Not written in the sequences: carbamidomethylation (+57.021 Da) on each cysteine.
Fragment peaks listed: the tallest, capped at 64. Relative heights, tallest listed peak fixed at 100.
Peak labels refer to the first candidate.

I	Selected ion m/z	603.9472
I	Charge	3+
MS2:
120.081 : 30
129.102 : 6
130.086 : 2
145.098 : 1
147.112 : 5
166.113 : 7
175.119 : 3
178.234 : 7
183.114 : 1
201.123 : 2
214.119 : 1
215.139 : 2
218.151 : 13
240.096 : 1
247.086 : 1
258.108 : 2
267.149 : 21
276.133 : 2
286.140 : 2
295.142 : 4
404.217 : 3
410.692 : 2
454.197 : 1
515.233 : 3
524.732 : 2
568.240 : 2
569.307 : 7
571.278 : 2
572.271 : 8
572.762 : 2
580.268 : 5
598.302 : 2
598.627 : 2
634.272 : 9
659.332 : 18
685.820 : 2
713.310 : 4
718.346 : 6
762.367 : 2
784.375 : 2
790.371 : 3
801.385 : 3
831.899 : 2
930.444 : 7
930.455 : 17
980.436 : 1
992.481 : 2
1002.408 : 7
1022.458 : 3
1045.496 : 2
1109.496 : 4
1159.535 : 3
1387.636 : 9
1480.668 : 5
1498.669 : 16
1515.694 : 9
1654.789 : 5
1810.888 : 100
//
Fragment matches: y1 = 147.112, y2 = 218.151, y4 = 404.217, y6 = 634.272, y7 = 762.367, y9 = 930.455, y10 = 1045.496, y11 = 1159.535, y11^2 = 580.268, y13 = 1387.636, y14 = 1515.694, y15^2 = 831.899, b2 = 295.142, y1-H2O = 129.102, y1-NH3 = 130.086, y2-NH3 = 201.123, y13-NH3^2 = 685.820, y14-NH3 = 1498.669, a2 = 267.149, internal ADA = 258.108, imm F = 120.081
What it could be:
  FFQEVNDPAKN(+0.98)DADAK (confidence 0.95)
Elemental formula: C79H116N20O29 | Calculated mass: 1808.8217 Da | Precursor mass error: -1.1 ppm | Share of listed intensity explained: 41% | Bond coverage: 11 of 15 | Organism: Trichoplusia ni | Precursor neutral mass: 1808.820 Da | Order not fixed by the main ion series: E4-V5, P8-A9, N11-D12, A13-D14

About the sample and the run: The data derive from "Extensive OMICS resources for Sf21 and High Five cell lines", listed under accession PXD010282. Species in the dataset: Spodoptera frugiperda and Trichoplusia ni. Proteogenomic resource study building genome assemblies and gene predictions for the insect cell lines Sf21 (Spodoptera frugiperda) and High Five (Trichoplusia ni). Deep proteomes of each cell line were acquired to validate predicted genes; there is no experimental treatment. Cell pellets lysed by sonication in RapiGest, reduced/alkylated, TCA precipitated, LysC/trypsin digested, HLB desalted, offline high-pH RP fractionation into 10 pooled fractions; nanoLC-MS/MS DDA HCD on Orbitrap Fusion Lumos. Experimental condition: strain: High Five; material: cells; extract: tryptic peptides, high pH reversed-phase prefractionated; method: MaxQuant Andromeda peak list, HCD FTMS. Peptides were generated by digestion with trypsin. Processing: isotope clusters collapsed and converted to charge 1; other peaks left as measured.